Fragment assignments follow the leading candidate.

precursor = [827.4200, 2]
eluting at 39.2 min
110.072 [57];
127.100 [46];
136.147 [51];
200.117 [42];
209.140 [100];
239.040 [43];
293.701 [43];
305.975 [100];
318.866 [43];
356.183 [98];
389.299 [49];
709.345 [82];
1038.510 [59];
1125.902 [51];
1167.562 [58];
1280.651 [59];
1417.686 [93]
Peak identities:
m/z 1038.510: y9+
m/z 1167.562: y10+ +E
m/z 1280.651: y11+ +L
m/z 1417.686: y12+ +H
m/z 709.345: y12++
m/z 356.183: b3-H2O+
m/z 209.140: a2+
m/z 110.072: imm(H)
Top candidate: HVHLENATEYATLR, highly likely
Formula: C72H112N22O23
Calculated monoisotopic mass: 1652.8271 Da
Precursor mass error: -1.0 ppm
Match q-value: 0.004

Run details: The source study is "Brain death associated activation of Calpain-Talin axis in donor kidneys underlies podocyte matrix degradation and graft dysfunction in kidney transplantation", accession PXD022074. The specimen is from Homo sapiens. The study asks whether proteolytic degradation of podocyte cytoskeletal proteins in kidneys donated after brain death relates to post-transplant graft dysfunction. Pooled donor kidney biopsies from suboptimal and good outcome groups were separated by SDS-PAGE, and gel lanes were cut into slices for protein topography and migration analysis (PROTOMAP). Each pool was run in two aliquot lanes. Recorded for this sample: run type: fraction series; material: kidney cortex biopsy, pooled; fraction: gel slice 22. Proteins were subjected to digestion with trypsin. Instrument used: Q Exactive HF.